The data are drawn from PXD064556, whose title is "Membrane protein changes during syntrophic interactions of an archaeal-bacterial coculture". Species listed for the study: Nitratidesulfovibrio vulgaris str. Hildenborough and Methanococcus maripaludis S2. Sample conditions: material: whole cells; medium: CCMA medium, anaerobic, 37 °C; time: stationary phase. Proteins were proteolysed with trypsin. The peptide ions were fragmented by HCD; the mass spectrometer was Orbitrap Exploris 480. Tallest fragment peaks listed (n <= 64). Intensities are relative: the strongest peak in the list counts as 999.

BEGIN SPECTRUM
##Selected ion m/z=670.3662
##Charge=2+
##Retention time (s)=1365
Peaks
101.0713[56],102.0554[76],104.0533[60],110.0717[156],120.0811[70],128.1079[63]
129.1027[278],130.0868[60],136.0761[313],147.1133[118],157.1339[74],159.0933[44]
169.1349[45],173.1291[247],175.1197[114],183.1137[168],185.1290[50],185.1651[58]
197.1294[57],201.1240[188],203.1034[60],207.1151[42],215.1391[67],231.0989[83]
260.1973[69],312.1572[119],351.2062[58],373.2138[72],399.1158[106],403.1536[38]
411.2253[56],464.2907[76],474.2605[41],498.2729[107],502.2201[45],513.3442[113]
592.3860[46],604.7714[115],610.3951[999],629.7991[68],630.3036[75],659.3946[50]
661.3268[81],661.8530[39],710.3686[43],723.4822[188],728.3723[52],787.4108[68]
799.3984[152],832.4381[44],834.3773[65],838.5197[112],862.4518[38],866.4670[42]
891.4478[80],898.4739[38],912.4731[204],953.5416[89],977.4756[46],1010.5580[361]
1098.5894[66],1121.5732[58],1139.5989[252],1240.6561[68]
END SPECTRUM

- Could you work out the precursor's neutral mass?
  1338.718 Da. Working: subtract the proton mass 1.00728 from the m/z, then multiply by 2.

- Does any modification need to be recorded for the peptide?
  Modifications to report: none.

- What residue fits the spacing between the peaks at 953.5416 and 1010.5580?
  A residue mass of 57.0215, that of glycine (G), matches the observed gap of 57.0164.

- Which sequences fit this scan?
  VTEGDDLPPGVIK (99%)

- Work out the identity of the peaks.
  y1 = 147.11, y2 = 260.20, y5 = 513.34, y6 = 610.40, y7 = 723.48, y8 = 838.52, y9 = 953.54, y10 = 1010.56, y11 = 1139.60, y12 = 1240.66, b2 = 201.12, b5 = 502.22, y1-H2O = 129.10, y1-NH3 = 130.09, y11-H2O = 1121.57, b2-H2O = 183.11, b3-H2O = 312.16, a2 = 173.13, precursor-NH3^2 = 661.85, TE-CO internal = 203.10, TE internal = 231.10, PPGV internal = 351.21, PPGVI internal = 464.29, E immonium = 102.06

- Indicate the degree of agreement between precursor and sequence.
  The calculated value is m/z 670.3588, and the resulting error is +11.0 ppm.

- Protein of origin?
  DNA-directed RNA polymerase subunit beta (rpoB, Q727C7, Nitratidesulfovibrio vulgaris), residues 1054 to 1066.

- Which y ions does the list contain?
  y1, y2, y5, y6, y7, y8, y9, y10, y11 and y12.